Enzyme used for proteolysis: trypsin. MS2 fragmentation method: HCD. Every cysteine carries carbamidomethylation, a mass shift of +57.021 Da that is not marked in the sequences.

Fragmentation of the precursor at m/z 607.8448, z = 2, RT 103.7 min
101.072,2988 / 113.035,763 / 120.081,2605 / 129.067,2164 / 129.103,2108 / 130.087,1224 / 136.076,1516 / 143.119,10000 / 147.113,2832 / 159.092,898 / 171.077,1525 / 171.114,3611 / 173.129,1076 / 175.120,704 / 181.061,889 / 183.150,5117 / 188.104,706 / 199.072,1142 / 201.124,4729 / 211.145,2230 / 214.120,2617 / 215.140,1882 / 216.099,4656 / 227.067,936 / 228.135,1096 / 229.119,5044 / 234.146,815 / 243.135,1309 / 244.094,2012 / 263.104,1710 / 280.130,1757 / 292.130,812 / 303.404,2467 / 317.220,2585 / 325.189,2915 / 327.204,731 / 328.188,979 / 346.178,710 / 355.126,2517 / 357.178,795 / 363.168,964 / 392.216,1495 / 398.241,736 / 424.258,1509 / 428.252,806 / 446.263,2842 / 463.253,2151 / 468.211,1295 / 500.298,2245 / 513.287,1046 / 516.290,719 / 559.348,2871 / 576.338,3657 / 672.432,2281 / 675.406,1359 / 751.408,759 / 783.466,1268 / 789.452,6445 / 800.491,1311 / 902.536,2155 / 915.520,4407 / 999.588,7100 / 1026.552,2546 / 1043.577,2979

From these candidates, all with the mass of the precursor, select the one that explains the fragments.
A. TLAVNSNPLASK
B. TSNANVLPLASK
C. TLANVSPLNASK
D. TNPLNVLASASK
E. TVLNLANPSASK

D, that is, TNPLNVLASASK.

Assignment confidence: 99%
Marked peaks:
| m/z | ion |
|---|---|
| 129.103 | y1-18 |
| 130.087 | y1-17 |
| 147.113 | y1 |
| 188.104 | a2 |
| 199.072 | b2-17 |
| 216.099 | b2 |
| 234.146 | y2 |
| 325.189 | internal NPL |
| 327.204 | internal LNV |
| 392.216 | y4 |
| 398.241 | internal NVLA |
| 424.258 | internal PLNV |
| 463.253 | y5 |
| 500.298 | y10^2 |
| 576.338 | y6 |
| 675.406 | y7 |
| 789.452 | y8 |
| 902.536 | y9 |
| 999.588 | y10 |